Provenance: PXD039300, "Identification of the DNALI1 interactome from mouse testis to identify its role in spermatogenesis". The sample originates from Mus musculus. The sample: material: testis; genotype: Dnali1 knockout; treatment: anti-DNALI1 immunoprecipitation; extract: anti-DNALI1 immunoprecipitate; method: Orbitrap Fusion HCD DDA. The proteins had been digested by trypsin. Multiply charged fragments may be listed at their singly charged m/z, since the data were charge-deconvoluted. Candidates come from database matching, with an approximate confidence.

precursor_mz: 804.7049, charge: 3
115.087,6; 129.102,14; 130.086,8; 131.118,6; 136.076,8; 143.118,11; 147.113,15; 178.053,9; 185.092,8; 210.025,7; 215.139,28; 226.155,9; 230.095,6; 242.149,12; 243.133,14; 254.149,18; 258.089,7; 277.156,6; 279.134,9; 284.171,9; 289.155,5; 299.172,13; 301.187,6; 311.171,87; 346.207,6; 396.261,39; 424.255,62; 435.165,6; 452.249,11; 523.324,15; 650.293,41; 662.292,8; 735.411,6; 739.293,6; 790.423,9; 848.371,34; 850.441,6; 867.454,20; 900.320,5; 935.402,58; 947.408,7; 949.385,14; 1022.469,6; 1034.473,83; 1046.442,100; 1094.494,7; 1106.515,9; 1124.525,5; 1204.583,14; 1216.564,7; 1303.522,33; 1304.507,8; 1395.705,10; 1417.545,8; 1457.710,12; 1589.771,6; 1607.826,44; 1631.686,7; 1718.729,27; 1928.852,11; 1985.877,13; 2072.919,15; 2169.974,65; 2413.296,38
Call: LEPSGPISTINPC[+57.0215]PPC[+57.0215]KEC[+47.9847]HK (prob. 90%)
PTMs: carbamidomethylation on C13, carbamidomethylation on C16 and trioxidation on C19 | Molecular formula: C100H162N28O35S3 | Precursor mass error: +0.4 ppm | Matched intensity: 32% | Stretches of unproven order: L1-E2, P6-I7, T9-N11, P12-C13, P15-E18
Peaks accounted for: y1+ (147.113), y2+ (284.171), y3+ (435.165), y7+ (949.385), y8+ (1046.442), y10+ (1303.522), y13+ (1631.686), y14+ (1718.729), y16+ (1928.852), y17+ (1985.877), y18+ (2072.919), y19+ (2169.974), b2+ (243.133), y1-H2O+ (129.102), y1-NH3+ (130.086), a2+ (215.139), internal-PSGPI (452.249)